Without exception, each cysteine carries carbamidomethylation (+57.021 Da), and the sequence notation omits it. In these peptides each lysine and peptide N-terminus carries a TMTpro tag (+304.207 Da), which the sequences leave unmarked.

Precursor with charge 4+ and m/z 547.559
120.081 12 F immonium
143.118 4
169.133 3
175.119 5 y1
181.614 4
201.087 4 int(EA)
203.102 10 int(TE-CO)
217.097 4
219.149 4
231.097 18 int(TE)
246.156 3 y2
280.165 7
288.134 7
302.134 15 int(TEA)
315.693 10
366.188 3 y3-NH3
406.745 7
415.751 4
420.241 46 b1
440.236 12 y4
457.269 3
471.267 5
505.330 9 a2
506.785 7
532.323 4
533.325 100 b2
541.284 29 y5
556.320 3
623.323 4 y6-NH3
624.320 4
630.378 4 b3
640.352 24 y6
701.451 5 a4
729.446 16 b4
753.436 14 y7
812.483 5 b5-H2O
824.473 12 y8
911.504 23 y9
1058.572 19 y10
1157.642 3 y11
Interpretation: DLPVTEAVFSALVTGHAR - 99%
Modified residues: only the fixed ones | Molecular formula: C92[13C]7H160N24[15N]2O29 | Share of listed intensity explained: 83% | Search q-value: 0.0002 | Species: Homo sapiens | Precursor neutral mass: 2186.207 Da

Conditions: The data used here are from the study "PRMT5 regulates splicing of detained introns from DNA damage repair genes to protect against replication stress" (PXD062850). The biological source of the sample is Homo sapiens. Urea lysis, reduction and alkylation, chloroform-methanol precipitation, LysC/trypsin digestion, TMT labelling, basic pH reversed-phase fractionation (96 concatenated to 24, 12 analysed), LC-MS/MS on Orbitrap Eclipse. The sample: material: Merkel cell carcinoma cells. Digested with trypsin. The instrument in this experiment was Orbitrap Eclipse; ions were fragmented by HCD.